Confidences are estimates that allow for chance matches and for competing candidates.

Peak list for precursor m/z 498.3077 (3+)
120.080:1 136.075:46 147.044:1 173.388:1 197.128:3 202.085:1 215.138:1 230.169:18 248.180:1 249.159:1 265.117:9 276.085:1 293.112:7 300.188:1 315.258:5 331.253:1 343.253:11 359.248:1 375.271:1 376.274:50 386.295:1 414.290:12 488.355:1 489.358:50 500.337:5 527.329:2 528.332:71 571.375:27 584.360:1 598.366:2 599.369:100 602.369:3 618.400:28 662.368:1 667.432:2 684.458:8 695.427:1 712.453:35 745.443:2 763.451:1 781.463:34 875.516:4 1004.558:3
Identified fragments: 376.274 -> y1, 489.358 -> y2, 618.400 -> y3, 781.463 -> y4, 343.253 -> b1, 414.290 -> b2, 528.332 -> b3, 599.369 -> b4, 712.453 -> b5, 875.516 -> b6, 1004.558 -> b7, 359.248 -> y1-NH3, 763.451 -> y4-H2O, 695.427 -> b5-NH3, 315.258 -> a1, 386.295 -> a2, 500.337 -> a3, 571.375 -> a4, 684.458 -> a5, 265.117 -> int(YE-CO), 293.112 -> int(YE), 136.075 -> imm Y, 230.169 -> cleaved tag
ID: [TMT6plex]-IANAIYELK[TMT6plex]
How sure: confident, 99%
Lower-ranked matches: nothing close
Elemental formula: C64[13C]8H119N13[15N]2O18 | Error: -3.6 ppm | Intensity explained: 95% | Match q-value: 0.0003 | Protein: LD34157p (Dmel\CG10184, Q9VCK6) | Position in protein: 275-283 | Precursor neutral mass: 1491.901 Da | Order taken from the database: none

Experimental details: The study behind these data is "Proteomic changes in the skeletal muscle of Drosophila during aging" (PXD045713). Sample origin: Drosophila melanogaster. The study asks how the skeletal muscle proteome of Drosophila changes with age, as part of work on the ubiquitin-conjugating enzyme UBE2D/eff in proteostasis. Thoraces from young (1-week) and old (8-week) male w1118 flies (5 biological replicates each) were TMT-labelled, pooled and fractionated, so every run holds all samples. Sample details: run type: fraction series; strain: w1118; material: thorax (skeletal muscle), male; mixed conditions: age 1 week and 8 weeks; fraction: 4. Protein digestion was performed with trypsin. How were the spectra acquired? On Orbitrap Fusion, using HCD.